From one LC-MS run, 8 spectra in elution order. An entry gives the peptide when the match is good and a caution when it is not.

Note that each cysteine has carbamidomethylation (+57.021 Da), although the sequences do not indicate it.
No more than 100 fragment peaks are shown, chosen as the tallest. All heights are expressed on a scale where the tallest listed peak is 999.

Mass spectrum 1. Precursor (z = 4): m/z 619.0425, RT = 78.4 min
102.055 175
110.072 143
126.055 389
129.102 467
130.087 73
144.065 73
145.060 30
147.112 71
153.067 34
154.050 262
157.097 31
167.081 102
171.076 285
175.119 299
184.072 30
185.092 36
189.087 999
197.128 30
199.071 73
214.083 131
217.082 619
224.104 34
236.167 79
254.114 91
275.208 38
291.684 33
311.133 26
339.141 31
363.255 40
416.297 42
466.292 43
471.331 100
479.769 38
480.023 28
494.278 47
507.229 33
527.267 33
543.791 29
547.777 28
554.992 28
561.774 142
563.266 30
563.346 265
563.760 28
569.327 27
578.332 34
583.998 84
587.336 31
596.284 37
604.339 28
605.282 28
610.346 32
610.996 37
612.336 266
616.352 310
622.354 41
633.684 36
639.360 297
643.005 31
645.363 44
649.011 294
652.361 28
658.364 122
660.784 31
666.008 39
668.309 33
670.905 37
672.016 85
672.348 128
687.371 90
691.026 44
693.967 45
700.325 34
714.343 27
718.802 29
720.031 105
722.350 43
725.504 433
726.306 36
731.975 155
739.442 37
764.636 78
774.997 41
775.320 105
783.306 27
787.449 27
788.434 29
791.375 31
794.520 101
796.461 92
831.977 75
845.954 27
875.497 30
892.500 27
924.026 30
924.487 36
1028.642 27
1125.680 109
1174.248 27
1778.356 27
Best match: SESGS[+79.9663]PSAGGHSKPPHS[+79.9663]PLVLKR isolated at M+1, fairly high; or SES[+79.9663]GSPSAGGHSKPPHS[+79.9663]PLVLKR isolated at M+1, very low
Annotated peaks for the leading candidate:
ion	m/z
a2	189.087
b2	217.082
y6	725.504
y1	175.119
y18^3	649.011
y10^2	612.336
y10-H3PO4^2	563.346
immonium E	102.055
immonium H	110.072
y10-H3PO4	1125.680
internal PS-H2O	167.081
y7-H3PO4	794.520
y15-H3PO4^2	796.461
y16-H3PO4^2	831.977
b2-H2O	199.071
y8-H3PO4^2	466.292
y3	416.297
y6^2	363.255
y13-H3PO4^2	739.442
internal PS	185.092
y17^2	924.487
internal PSAGGH	507.229
internal PS-CO	157.097
internal GGHS	339.141
y17-H3PO4^2	875.497
y18-H3PO4^2	924.026
internal SG	145.060
y13^2	788.434
y7	892.500
y9-H3PO4	1028.642

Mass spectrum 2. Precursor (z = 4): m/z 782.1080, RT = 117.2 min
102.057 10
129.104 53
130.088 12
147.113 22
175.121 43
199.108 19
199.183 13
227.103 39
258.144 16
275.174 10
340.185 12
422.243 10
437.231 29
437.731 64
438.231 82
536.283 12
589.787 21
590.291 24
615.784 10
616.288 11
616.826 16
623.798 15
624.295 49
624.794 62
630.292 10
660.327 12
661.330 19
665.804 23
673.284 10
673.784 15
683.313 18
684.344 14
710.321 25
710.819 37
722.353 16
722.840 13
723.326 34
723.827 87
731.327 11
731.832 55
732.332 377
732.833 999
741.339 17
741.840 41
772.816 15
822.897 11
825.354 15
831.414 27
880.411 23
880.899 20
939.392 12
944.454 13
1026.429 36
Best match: VKKNS[+79.9663]VHEQEAINSDPELSNCENFQK isolated at M+1, fairly high
Annotated peaks:
ion	m/z
y8	1026.429
b15-H3PO4^2	831.414
b11^2	665.804
b15^2	880.411
y1	147.113
y11^2	683.313
b12^2	722.353
b11-H3PO4^2	616.826
y2-NH3	258.144
y6	825.354
b17-H3PO4^2	944.454
y4	536.283
y7	939.392
y1-NH3	130.088
b14^2	822.897
y2	275.174
y3	422.243
b10^2	630.292

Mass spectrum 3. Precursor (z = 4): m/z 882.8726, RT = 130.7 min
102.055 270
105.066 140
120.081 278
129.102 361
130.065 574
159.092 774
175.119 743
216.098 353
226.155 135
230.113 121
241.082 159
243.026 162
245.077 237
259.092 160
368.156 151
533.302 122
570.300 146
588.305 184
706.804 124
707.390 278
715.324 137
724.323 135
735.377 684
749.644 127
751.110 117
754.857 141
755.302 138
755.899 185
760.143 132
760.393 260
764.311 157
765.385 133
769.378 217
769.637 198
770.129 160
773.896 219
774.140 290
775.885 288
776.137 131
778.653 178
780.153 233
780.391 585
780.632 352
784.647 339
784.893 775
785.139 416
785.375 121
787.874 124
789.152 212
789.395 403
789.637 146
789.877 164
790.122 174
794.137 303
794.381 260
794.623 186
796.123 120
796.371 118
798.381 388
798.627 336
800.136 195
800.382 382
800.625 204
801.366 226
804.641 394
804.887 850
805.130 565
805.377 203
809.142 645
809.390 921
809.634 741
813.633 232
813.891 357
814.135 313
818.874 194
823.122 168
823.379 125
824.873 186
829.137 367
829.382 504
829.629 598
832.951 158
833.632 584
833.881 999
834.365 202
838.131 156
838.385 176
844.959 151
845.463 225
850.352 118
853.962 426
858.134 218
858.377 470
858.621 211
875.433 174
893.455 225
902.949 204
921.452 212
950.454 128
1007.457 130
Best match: RSTGVSFWT[+79.9663]QDSDENEQEQQSDTEEGSNKK isolated at M+2, very low; or RSTGVSFWTQDSDENEQEQQS[+79.9663]DTEEGSNKK isolated at M+2, very low; or RSTGVSFWTQDS[+79.9663]DENEQEQQSDTEEGSNKK isolated at M+2, very low
Annotated peaks for the leading candidate:
ion	m/z
immonium W	159.092
b7	735.377
y1-H2O	129.102
immonium F	120.081
immonium E	102.055
a8	893.455
b8	921.452
b6	588.305
b6-H2O	570.300
y9	1007.457
y5	533.302

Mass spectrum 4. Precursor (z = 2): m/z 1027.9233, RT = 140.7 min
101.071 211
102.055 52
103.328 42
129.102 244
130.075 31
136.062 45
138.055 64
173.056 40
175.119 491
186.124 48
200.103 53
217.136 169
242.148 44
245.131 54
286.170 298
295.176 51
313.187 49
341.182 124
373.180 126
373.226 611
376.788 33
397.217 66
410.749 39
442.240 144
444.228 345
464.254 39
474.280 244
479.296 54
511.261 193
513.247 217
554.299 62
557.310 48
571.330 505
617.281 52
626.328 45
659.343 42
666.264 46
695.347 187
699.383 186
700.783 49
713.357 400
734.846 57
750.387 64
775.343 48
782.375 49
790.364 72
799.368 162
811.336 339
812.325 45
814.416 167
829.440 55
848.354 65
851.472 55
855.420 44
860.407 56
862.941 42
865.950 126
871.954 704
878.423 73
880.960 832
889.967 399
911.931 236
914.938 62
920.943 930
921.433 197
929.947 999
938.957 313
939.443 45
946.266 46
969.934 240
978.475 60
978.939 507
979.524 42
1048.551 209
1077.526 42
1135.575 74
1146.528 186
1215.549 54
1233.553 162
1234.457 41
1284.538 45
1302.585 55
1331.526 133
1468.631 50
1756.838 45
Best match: MLQAIS[+79.9663]PKQS[+79.9663]PSSS[+79.9663]PTR, fairly high
Annotated peaks:
ion	m/z
y3	373.226
parent-H3PO4^2	978.939
y1	175.119
y7-H3PO4	713.357
b4	444.228
y7	811.336
immonium Q	101.071
b10-H3PO4	1146.528
a2	217.136
y11-H3PO4	1233.553
y4-H3PO4	442.240
y11	1331.526
b8-H3PO4	851.472
b2	245.131
y11-H3PO4^2	617.281
internal LQA	313.187
y12-H3PO4^2	700.783
b5	557.310
y11^2	666.264
b6-H3PO4	626.328
b9	1077.526
b9-H3PO4	979.524

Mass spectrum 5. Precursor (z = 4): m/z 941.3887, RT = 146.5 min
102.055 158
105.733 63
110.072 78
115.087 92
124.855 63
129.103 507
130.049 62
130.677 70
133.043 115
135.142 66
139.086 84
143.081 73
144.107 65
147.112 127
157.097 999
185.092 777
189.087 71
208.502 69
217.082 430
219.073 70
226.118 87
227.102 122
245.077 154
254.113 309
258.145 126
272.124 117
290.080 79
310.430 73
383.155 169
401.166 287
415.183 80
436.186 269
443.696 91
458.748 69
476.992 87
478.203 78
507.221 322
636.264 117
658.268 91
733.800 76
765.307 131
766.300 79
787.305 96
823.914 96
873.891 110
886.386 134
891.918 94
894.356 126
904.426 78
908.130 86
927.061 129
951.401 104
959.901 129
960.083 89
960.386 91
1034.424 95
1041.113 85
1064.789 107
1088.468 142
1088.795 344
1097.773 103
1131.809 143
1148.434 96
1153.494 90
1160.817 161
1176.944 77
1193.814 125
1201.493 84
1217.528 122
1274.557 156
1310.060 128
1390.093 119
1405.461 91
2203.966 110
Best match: SPSEAADEVCALEEKEPQKNESSNAS[+79.9663]EEEACEK isolated at M+1, medium; or SPSEAADEVCALEEKEPQKNES[+79.9663]SNASEEEACEK isolated at M+1, very low; or SPSEAADEVCALEEKEPQKNESS[+79.9663]NASEEEACEK isolated at M+1, very low
Annotated peaks for the leading candidate:
ion	m/z
a2	157.097
b2	185.092
y1-H2O	129.103
internal SE	217.082
y4	507.221
y4^2	254.113
b4	401.166
y3	436.186
y6^2	383.155
immonium E	102.055
internal DE	245.077
y19-H3PO4^2	1088.468
b9	886.386
y6	765.307
y17-H3PO4^2	959.901
y1	147.112
y2-H2O	258.145
y7	894.356
y21-H3PO4^2	1217.528
internal EP	227.102
y5	636.264
b3	272.124
immonium C(cam)	133.043
b8	787.305
internal AA-CO	115.087
b7	658.268
internal PQ	226.118
internal ADEV	415.183
internal CE	290.080
internal AA	143.081
internal SE-CO	189.087

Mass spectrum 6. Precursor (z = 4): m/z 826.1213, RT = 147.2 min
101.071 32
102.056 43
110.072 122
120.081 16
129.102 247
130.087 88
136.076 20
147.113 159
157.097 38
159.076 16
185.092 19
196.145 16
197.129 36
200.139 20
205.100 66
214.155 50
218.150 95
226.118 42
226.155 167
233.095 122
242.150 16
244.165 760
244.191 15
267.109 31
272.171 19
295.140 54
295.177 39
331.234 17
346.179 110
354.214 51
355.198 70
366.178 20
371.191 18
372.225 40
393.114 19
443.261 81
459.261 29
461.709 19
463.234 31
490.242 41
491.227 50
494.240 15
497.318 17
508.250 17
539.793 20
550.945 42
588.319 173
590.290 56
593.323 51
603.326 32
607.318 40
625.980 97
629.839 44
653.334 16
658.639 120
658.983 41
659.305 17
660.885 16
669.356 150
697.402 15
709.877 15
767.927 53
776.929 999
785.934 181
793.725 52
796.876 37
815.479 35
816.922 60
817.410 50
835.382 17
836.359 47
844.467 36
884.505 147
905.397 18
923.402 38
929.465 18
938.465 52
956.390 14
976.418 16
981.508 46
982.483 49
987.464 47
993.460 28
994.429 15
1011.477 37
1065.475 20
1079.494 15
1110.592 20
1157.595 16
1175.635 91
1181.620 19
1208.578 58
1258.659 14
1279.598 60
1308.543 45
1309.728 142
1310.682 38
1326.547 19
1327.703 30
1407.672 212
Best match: QLEHVMDSAAEDPQS[+79.9663]PKT[+79.9663]PPHFQTHLAK isolated at M+2, high
Annotated peaks:
ion	m/z
y1-H2O	129.102
y10^2	588.319
y1	147.113
immonium H	110.072
y16^3	658.639
y2	218.150
y10	1175.635
y1-NH3	130.087
b5-NH3	590.290
y16-H3PO4^2	938.465
a2	214.155
b4-NH3	491.227
b7-NH3	836.359
y16^2	987.464
b12-H2O	1308.543
y11-H3PO4^2	629.839
immonium E	102.056
b4-H2O	490.242
b5	607.318
y7	844.467
a1	101.071
internal EHV	366.178
y9^2	539.793
b10-NH3	1065.475
y2-H2O	200.139
b8-H2O^2	461.709
internal PQS[+79.9663]	393.114
b3	371.191
b4	508.250
y3	331.234
b7-H2O	835.382
immonium F	120.081
b2	242.150
b9-NH3	994.429
y6	697.402
y11-H3PO4	1258.659

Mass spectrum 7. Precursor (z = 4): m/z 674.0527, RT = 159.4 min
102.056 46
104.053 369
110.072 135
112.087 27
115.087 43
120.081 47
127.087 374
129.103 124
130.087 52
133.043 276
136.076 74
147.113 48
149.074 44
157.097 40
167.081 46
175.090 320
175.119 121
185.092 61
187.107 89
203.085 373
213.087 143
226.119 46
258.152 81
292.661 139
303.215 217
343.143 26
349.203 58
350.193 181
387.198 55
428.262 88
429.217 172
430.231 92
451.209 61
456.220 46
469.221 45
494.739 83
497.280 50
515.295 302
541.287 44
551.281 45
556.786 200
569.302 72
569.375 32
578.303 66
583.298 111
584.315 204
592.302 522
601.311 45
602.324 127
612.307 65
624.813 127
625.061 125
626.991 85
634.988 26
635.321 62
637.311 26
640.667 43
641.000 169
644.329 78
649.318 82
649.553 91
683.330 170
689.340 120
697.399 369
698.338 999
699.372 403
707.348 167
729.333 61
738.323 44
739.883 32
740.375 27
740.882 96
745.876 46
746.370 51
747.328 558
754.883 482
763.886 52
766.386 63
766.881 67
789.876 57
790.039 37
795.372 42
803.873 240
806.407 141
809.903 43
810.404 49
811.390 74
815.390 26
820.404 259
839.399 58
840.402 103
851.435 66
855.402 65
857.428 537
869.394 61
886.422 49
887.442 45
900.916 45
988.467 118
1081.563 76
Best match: REAFAQRPSS[+79.9663]APDLMCLS[+79.9663]PDRK isolated at M+1, medium; or REAFAQRPS[+79.9663]SAPDLMCLS[+79.9663]PDRK isolated at M+1, very low
Annotated peaks for the leading candidate:
ion	m/z
b13-H3PO4^2	698.338
b13^2	747.328
y7-H3PO4	857.428
b11-H3PO4^2	592.302
b14-H3PO4^2	754.883
y6-H3PO4	697.399
immonium M	104.053
y4	515.295
immonium C(cam)	133.043
b15-H3PO4^2	820.404
b14^2	803.873
y2	303.215
y5-H3PO4	584.315
b10-H3PO4^2	556.786
y7-H3PO4^2	429.217
internal PD	213.087
y5-H3PO4^2	292.661
y1-H2O	129.103
y8-H3PO4	988.467
b7^2	430.231
y8-H3PO4^2	494.739
y4^2	258.152
internal PS	185.092
b15^2	869.394
y6-H3PO4^2	349.203
y1-NH3	130.087
y4-H2O	497.280
y1	147.113
immonium F	120.081
internal PS-H2O	167.081
immonium E	102.056
y9-H3PO4^2	551.281
b13-H2O^2	738.323
y6	795.372
internal PS-CO	157.097
immonium R-NH3	112.087

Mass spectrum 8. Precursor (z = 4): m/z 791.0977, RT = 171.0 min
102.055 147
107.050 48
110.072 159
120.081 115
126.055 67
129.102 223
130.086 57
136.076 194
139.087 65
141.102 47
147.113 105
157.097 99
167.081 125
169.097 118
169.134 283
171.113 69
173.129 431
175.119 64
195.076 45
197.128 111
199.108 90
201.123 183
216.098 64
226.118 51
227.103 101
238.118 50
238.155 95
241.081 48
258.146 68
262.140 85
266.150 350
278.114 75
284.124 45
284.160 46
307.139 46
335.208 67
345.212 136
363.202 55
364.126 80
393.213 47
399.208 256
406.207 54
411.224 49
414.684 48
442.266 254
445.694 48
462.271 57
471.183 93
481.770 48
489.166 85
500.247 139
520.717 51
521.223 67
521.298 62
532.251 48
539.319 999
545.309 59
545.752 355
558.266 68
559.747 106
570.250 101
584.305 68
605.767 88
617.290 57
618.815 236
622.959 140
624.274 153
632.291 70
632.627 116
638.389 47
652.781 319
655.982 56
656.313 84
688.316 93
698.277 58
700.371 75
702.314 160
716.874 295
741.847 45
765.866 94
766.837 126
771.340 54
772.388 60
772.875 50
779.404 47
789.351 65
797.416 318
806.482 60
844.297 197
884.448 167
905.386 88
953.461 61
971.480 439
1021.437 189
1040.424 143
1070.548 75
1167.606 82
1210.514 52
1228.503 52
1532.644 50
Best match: SLGYHGSSYS[+79.9663]PEGVEPVS[+79.9663]PVSSPSLTHDK isolated at M+1, fairly high
Annotated peaks:
ion	m/z
y9	971.480
a2	173.129
internal PVS-H2O	266.150
b13-H3PO4^2	652.781
y7	797.416
y14-H3PO4^2	716.874
internal PV-CO	169.134
y7^2	399.208
y12-H3PO4^2	618.815
y1-H2O	129.102
immonium Y	136.076
b10-H3PO4	1021.437
b2	201.123
y8	884.448
b7	702.314
immonium H	110.072
b12-H3PO4^2	624.274
immonium E	102.055
y4	500.247
b15-H3PO4^2	766.837
internal PV	197.128
b11-H3PO4^2	559.747
y1	147.113
internal PE	227.103
internal GV	157.097
y14^2	765.866
internal PE-CO	199.108
y2	262.140
y11	1167.606
internal PVS[+79.9663]	364.126
y10	1070.548
internal LG	171.113
y11^2	584.305
b5	558.266
b3	258.146
b8	789.351
y9-H2O	953.461
y1-NH3	130.086
b8-H2O	771.340
y7-H2O	779.404
internal PVS	284.160
internal PEG	284.124

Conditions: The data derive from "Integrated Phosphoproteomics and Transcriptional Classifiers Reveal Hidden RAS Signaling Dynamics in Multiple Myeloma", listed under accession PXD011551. Sample origin: Homo sapiens. The sample: health: multiple myeloma; strain: AMO-1; extract: phosphopeptide enrichment (Fe3+-IMAC). The proteins underwent trypsin digestion. Fragmentation was carried out by HCD, with Q Exactive Plus as the instrument.